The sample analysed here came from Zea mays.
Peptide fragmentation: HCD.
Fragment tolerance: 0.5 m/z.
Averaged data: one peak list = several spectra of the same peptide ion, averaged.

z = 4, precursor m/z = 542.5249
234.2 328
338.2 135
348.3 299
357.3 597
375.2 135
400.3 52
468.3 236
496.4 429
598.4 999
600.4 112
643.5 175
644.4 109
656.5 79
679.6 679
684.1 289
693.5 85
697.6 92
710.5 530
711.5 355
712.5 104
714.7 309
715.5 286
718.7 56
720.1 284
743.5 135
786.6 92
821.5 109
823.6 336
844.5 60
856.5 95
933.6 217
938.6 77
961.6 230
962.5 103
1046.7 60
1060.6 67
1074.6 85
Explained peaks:
mz,ion
348.3,y3
598.4,y5
711.5,y6
684.1,y12++
496.4,b5
643.5,b6
679.6,b13++
693.5,y6-H2O
718.7,y13-H2O++
1046.7,y19-H2O++
720.1,b14-H2O++
468.3,a5
712.5,y6 M+1
Putative IDs:
* GTTHVFASSDRPTVIYSSNK [good]
Modified residues: none
Molecular formula: C94H147N27O32
Monoisotopic mass: 2166.0705 Da
Matched intensity: 48%
Backbone bonds with an ion: 7 of 19